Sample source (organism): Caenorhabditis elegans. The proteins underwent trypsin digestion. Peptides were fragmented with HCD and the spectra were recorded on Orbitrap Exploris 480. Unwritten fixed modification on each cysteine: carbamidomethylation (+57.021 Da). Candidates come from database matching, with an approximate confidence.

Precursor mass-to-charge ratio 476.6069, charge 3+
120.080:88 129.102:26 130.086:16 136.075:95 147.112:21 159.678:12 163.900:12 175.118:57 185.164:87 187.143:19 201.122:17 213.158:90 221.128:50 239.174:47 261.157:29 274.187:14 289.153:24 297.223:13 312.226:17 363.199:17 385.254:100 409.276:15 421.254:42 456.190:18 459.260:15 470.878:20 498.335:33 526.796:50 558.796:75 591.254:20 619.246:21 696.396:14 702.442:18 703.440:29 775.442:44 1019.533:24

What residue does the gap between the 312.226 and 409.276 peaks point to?
It works out to 97.050, which fits proline (P) (residue mass 97.053).

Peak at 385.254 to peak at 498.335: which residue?
Gap: 113.081 | Match: leucine or isoleucine (L/I) | Residue mass: 113.084

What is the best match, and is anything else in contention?
VLVPPM(ox)NYIPLR, 0.99

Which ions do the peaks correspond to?
136.08 Y immonium, 175.12 y1, 185.16 a2, 213.16 b2, 312.23 b3, 385.25 y3, 409.28 b4, 456.19 PPM(ox)N internal, 498.34 y4, 526.80 y9-CH4SO²⁺, 558.80 y9²⁺, 619.25 PPM(ox)NY internal, 775.44 y6, 1019.53 y8

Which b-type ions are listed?
b2, b3 and b4.

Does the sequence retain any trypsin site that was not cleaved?
Count: 0.